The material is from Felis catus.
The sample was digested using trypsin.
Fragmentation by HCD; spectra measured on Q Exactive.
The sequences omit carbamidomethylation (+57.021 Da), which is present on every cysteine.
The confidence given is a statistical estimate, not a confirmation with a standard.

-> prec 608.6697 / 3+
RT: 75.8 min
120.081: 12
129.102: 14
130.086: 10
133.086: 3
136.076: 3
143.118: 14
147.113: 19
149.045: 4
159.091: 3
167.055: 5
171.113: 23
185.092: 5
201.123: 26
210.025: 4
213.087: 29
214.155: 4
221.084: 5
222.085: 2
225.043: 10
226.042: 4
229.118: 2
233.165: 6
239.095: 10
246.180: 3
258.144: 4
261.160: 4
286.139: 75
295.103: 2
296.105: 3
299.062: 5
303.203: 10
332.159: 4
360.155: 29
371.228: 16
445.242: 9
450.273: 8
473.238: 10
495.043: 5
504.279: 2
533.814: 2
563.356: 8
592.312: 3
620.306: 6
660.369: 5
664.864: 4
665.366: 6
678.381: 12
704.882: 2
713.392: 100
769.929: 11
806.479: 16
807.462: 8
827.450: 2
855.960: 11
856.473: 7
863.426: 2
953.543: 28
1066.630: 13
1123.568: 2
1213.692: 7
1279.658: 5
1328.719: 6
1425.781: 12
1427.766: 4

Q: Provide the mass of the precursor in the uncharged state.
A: With 1.00728 as the proton mass, (m/z − 1.00728) × 3 = 1822.987 Da.

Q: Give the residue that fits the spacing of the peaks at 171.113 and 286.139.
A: Gap 115.026: aspartate (D), residue mass 115.027.

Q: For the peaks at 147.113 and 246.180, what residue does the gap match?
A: They sit 99.067 apart, and that matches valine (V) (residue mass 99.068).

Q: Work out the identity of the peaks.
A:
147.113	y1
246.180	y2
303.203	y3
450.273	y4
563.356	y5
678.381	y6
806.479	y7
953.543	y8
1066.630	y9
533.814	y9++
1213.692	y10
1328.719	y11
664.864	y11++
1425.781	y12
713.392	y12++
769.929	y13++
827.450	y14++
855.960	y15++
171.113	b2
286.139	b3
129.102	y1-H2O
130.086	y1-NH3
660.369	y6-H2O
704.882	y12-NH3++
143.118	a2
258.144	a3
185.092	int PD-CO
201.123	int DI-CO
213.087	int PD
229.118	int DI
233.165	int FL-CO
261.160	int FL
360.155	int PDF
473.238	int IPDF
504.279	int LFKD
620.306	int PDFLF
120.081	immonium F
665.366	y11++ M+1

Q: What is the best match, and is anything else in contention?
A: LGDIPDFLFKDLFGVK
Confidence: 99%
Competing matches: none in contention

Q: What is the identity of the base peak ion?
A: What appears at m/z 713.392 is y12++, namely the last 12 residues (PDFLFKDLFGVK), charge 2+.

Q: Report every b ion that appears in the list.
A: b2 and b3.

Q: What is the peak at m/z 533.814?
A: The ion at m/z 533.814 is y9++, corresponding to the last 9 residues (LFKDLFGVK), charge 2+.